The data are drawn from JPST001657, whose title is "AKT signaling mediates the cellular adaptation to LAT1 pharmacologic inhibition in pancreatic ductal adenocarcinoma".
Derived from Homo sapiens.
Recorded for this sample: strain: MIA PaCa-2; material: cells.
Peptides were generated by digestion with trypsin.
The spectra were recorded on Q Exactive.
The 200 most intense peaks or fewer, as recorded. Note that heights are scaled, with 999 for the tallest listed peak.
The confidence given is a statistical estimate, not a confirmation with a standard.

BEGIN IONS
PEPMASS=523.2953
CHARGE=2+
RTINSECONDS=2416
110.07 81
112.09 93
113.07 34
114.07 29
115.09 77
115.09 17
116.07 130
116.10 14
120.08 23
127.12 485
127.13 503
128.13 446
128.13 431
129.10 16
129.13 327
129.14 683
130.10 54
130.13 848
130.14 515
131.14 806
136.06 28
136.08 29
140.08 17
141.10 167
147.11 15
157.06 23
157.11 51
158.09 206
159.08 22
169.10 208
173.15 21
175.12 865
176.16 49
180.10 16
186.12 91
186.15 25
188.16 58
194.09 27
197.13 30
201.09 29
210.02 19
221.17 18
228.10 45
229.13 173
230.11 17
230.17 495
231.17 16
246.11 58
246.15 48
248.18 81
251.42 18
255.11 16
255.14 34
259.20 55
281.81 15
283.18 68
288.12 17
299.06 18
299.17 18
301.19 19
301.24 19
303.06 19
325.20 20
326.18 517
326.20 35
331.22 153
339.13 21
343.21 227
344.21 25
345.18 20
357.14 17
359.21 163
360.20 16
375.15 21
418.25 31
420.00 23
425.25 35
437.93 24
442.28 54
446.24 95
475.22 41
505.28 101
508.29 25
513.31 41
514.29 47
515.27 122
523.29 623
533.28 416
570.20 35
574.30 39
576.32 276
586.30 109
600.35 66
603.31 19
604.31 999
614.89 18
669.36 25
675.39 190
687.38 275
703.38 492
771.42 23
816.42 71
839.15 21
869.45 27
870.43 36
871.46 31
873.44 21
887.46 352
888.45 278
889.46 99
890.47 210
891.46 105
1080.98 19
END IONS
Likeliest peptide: (+229.16)-ESSAVPAR
How sure: 99%
Chemical formula: C41[13C]4H77N12[15N]O15 | Calculated monoisotopic mass: 1044.5767 Da | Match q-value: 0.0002 | Organism: Homo sapiens | Neutral mass: 1044.576 Da | Order not fixed by the main ion series: none
Ion assignments: b4 = 604.31, y1 = 175.12, reporter = 130.13, reporter = 131.14, reporter = 129.14, prec++ = 523.29, y3-NH3 = 326.18, reporter = 130.14, reporter = 127.13, cleaved tag = 230.17, b5 = 703.38, reporter = 127.12, reporter = 128.13, reporter = 128.13, b3 = 533.28, reporter = 129.13, a4 = 576.32, y7 = 687.38, y3 = 343.21, internal-PA = 169.10, y1-NH3 = 158.09, a5 = 675.39, y2-NH3 = 229.13, internal-PA-CO = 141.10, b1 = 359.21, a1 = 331.22, b3-H2O = 515.27, b4-H2O = 586.30, a3 = 505.28, b2 = 446.24, imm(R-NH3) = 112.09, y6 = 600.35, internal-SSA = 246.11, y4 = 442.28, y1-H2O = 157.11, y2 = 246.15, prec-H2O++ = 514.29, internal-SSA-H2O = 228.10, y5 = 513.31, y4-NH3 = 425.25, b7 = 871.46, a2 = 418.25, internal-VP = 197.13, y3 13C = 344.21, y7-H2O = 669.36, internal-SA = 159.08, internal-SSAV = 345.18, y3-H2O = 325.20, cleaved tag 13C = 231.17